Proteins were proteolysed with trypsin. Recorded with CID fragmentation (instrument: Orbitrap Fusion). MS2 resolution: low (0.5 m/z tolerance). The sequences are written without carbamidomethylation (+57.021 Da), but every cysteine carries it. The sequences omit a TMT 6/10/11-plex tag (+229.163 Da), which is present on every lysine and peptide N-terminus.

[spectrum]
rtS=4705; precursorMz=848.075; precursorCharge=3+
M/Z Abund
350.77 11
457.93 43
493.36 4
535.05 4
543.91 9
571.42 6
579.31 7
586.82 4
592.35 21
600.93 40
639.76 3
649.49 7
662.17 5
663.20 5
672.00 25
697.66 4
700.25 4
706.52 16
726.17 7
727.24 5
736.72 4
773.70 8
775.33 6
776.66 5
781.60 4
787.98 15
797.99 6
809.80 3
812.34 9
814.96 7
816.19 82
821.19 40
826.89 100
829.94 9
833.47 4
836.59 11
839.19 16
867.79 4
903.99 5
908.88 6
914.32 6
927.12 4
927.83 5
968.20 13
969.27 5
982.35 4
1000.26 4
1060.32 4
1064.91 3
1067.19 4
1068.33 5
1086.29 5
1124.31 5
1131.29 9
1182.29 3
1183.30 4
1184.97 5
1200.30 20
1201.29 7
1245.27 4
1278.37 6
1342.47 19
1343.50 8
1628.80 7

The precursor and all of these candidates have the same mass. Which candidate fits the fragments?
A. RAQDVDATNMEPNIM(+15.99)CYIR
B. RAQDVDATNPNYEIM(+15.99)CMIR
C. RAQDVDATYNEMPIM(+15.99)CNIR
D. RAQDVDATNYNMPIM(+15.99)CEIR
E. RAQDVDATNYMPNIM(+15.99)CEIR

Option: B; peptide: RAQDVDATNPNYEIM(+15.99)CMIR.

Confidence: 95%
Annotated peaks: 726.17 is y5, 839.19 is y6, 968.20 is y7, 1131.29 is y8, 1245.27 is y9, 1342.47 is y10, 672.00 is y10 2+, 814.96 is y13 2+, 700.25 is b4, 350.77 is b4 2+, 914.32 is b6, 457.93 is b6 2+, 1086.29 is b8, 543.91 is b8 2+, 1200.30 is b9, 600.93 is b9 2+, 706.52 is b11 2+, 787.98 is b12 2+, 908.88 is b14 2+, 982.35 is b15 2+, 821.19 is y6-H2O, 1068.33 is b8-H2O, 592.35 is b9-NH3 2+, 969.27 is y7 isotope, 1201.29 is b9 isotope, 1343.50 is y10 isotope